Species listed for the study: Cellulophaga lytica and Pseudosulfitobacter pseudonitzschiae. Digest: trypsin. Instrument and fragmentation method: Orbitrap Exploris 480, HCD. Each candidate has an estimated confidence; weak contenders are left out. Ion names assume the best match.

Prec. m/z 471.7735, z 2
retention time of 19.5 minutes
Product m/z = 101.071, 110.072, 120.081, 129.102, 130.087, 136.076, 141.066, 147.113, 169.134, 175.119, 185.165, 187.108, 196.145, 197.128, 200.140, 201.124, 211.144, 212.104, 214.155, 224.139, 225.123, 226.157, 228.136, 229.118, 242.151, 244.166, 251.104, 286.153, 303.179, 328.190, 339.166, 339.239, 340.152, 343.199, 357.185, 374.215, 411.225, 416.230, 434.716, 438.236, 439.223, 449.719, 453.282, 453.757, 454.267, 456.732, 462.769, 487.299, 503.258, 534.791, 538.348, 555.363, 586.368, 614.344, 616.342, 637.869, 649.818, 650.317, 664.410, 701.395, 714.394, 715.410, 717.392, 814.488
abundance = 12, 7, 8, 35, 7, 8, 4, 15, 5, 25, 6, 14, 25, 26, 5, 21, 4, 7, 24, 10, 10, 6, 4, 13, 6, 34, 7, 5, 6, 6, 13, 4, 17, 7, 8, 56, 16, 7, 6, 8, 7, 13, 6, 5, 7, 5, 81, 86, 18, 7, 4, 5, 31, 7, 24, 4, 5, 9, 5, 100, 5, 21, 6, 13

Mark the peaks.
101.07 -> a1, 175.12 -> y1, 201.12 -> int LD-CO, 214.16 -> a2, 224.14 -> b2-H2O, 225.12 -> b2-NH3, 229.12 -> int LD, 242.15 -> b2, 286.15 -> y2-NH3, 303.18 -> y2, 339.17 -> b3-H2O, 340.15 -> b3-NH3, 357.19 -> y3-NH3, 374.22 -> y3, 438.24 -> b4-H2O, 439.22 -> b4-NH3, 462.77 -> prec-H2O 2+, 487.30 -> y4, 586.37 -> y5, 701.40 -> y6

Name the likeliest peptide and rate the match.
QLDVIAQR [99%]

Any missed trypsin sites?
No site was missed.

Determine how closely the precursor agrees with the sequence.
By calculation the m/z is 471.7720, which means an error of +3.2 ppm.

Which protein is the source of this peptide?
UvrABC system protein A (Celly_2782, F0RB22, Cellulophaga lytica), residues 325 to 332.